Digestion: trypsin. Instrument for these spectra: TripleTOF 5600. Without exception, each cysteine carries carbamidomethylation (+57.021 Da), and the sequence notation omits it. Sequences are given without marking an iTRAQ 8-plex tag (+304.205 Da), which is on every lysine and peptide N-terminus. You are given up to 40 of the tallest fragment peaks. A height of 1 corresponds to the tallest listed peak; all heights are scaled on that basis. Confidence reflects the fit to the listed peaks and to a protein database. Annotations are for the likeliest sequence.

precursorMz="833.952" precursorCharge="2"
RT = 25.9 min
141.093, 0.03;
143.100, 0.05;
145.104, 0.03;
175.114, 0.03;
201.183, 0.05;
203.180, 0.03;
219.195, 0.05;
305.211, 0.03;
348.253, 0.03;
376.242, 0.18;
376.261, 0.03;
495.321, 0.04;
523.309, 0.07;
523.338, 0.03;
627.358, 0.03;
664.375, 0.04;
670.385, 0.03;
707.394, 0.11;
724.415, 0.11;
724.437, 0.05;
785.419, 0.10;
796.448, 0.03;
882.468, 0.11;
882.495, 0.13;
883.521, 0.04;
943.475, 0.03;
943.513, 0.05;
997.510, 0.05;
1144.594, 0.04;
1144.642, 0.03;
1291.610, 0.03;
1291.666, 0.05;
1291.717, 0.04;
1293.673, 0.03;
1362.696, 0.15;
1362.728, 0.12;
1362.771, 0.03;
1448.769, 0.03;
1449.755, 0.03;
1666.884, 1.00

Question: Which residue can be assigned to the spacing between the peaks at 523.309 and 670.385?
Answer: Subtraction gives 147.076, which matches the residue mass of phenylalanine (F) (147.068).

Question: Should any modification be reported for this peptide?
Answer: None to report.

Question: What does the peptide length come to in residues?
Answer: 12 amino acid residues.

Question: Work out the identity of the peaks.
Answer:
305.211,whole tag
348.253,a1
495.321,a2
523.309,b2
627.358,y5
670.385,b3
707.394,y6-NH3
724.415,y6
785.419,b4
882.468,y8
943.475,b6
997.510,y9
1144.594,y10
1291.666,y11
1666.884,precursor

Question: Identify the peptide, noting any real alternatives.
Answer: AFFDSAPPLQNR (99%)

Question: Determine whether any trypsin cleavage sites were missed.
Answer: Zero missed sites.